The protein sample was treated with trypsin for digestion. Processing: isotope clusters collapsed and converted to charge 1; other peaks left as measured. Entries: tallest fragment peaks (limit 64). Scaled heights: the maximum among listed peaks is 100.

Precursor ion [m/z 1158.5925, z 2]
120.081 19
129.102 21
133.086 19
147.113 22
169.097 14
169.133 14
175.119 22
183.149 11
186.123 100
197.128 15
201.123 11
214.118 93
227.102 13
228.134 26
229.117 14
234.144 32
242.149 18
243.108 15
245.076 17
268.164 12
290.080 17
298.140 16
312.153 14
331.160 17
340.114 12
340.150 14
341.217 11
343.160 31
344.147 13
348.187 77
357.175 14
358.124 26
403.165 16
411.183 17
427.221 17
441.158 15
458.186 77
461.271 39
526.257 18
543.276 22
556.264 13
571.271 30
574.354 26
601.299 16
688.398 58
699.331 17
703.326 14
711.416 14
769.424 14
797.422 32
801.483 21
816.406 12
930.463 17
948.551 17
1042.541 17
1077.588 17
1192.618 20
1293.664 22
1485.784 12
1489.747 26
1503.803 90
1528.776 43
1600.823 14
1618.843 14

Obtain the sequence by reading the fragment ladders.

The precursor's neutral mass is 2315.170 Da, given m/z 1158.5925 and charge 2+.

y ions, from the C-terminus, starting at water plus a proton (19.018):
y1 147.113: +128.095 = K
y2 234.144: +87.031 = S
y3 348.187: +114.043 = N
y4 461.271: +113.084 = L/I
y5 574.354: +113.083 = L/I
y6 688.398: +114.044 = N
y7 801.483: +113.085 = L/I
y8 948.551: +147.068 = F
y9 1077.588: +129.037 = E
y10 1192.618: +115.030 = D
y11 1293.664: +101.046 = T
y13 1503.803: +210.139 = a gap consistent with L/I + P
The last y ion falls 812.37 short of MH+, which corresponds to a stretch of undetermined residues

b ions: N-terminus first, starting mass one proton (1.007):
b2 214.118: +213.111 = a gap consistent with G + R, or N + V
b3 343.160: +129.042 = E
b4 458.186: +115.026 = D
b5 571.271: +113.085 = L/I
b6 699.331: +128.060 = Q

Between the cleavages of b 699.331 and y 1503.803, by the precursor mass: 114.05 = N

Result: {213.111}EDLQN{210.139}TDEFLNLLNSK, incomplete where a mass is shown. Each L may be isoleucine.

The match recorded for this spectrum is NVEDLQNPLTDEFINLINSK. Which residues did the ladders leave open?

NV weighs 213.111, for the gap of 213.111.
PL weighs 210.137, for the gap of 210.139.
Its calculated mass is 2315.165 Da, and the precursor gives 2315.170.

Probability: 99%
Peak labels:
120.081 imm(F)
129.102 y1-H2O
147.113 y1
186.123 a2
201.123 int. VE-CO
214.118 b2
228.134 int. IN
229.117 int. VE
234.144 y2
242.149 int. LQ
243.108 int. QN
245.076 int. ED
331.160 y3-NH3
341.217 int. INL
343.160 b3
344.147 int. VED
348.187 y3
357.175 int. DLQ
427.221 int. PLTD
441.158 b4-NH3
458.186 b4
461.271 y4
543.276 a5
556.264 int. PLTDE
571.271 b5
574.354 y5
688.398 y6
699.331 b6
703.326 int. PLTDEF
801.483 y7
948.551 y8
1077.588 y9
1192.618 y10
1293.664 y11
1485.784 y13-H2O
1503.803 y13
1600.823 y14-NH3